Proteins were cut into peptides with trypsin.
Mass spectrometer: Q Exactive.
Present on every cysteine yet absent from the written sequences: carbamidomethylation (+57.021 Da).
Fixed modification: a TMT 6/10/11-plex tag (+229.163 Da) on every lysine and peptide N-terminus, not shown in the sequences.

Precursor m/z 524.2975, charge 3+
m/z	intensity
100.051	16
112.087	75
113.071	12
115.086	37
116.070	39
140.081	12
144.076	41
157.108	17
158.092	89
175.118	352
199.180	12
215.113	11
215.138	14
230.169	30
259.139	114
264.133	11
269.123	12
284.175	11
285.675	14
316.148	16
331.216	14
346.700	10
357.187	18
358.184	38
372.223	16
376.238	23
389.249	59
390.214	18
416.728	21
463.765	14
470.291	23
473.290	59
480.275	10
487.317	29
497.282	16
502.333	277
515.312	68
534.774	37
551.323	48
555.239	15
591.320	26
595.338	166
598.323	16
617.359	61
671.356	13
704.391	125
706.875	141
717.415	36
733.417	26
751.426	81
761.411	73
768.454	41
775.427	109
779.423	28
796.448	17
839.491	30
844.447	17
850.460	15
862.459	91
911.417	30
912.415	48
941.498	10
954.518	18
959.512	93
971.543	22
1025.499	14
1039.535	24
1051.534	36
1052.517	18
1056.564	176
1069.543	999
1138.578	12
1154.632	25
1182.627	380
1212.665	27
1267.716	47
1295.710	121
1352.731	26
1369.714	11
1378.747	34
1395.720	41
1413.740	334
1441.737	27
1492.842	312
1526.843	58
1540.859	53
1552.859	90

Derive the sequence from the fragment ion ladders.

The neutral mass calculated from the precursor m/z 524.2975 and charge 3+ is 1569.871 Da.

The y ladder begins at 19.018 (water plus a proton) and is read from the C-terminus:
y1 175.118: +156.100 = R
y3 389.249: +214.131 = possibly L/I + T (order not shown)
y4 502.333: +113.084 = L/I
y5 617.359: +115.026 = D
y6 704.391: +87.032 = S
y7 775.427: +71.036 = A
y8 862.459: +87.032 = S
y9 959.512: +97.053 = P
y10 1056.564: +97.052 = P
y11 1212.665: +156.101 = R
Beyond the last y ion, up to the whole peptide (MH+): 358.21 = E with the terminal +229.16

The b ions, taken from the N-terminus, build up from a proton (1.007):
b2 515.312: +514.305 = possibly E + R, or V + W, after taking off the terminal +229.16 (order not shown)
b? 796.448: +281.136 = a stretch that the mass alone does not identify
b? 954.518: +158.070 = possibly A + S, or G + T (order not shown)
b? 1069.543: +115.025 = D
b? 1182.627: +113.084 = L/I
b? 1295.710: +113.083 = L/I
From the end of the b ladder to the whole peptide (MH+, less water): 257.16 = possibly R + T (order not shown)

b 1295.710 plus y 175.118 differs from the neutral mass plus two protons by 101.06 = T

The matched sequence, ERPPSASDLITR, has a theoretical mass of 1569.868 Da. The ladders do not distinguish L from I.

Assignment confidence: 0.99
Labelled peaks:
y1: 175.118
y3: 389.249
y4: 502.333
y5: 617.359
y6: 704.391
y7: 775.427
y8: 862.459
y9: 959.512
y10: 1056.564
y11: 1212.665
b2: 515.312
b5: 796.448
b7: 954.518
b8: 1069.543
b9: 1182.627
b10: 1295.710
y1-H2O: 157.108
y1-NH3: 158.092
y2-NH3: 259.139
y3-NH3: 372.223
y8-H2O: 844.447
y9-H2O: 941.498
y10-NH3: 1039.535
y11-NH3(2+): 598.323
b3-NH3: 595.338
b4-NH3(2+): 346.700
b5-NH3: 779.423
b5-NH3(2+): 390.214
b6-NH3: 850.460
b8-H2O: 1051.534
b8-NH3: 1052.517
b11-H2O: 1378.747
a1: 331.216
a2: 487.317
a5: 768.454
a9: 1154.632
a10: 1267.716
int IT: 215.138
int SDL: 316.148
int PPSASD: 555.239
immonium R-NH3: 112.087
cleaved tag: 230.169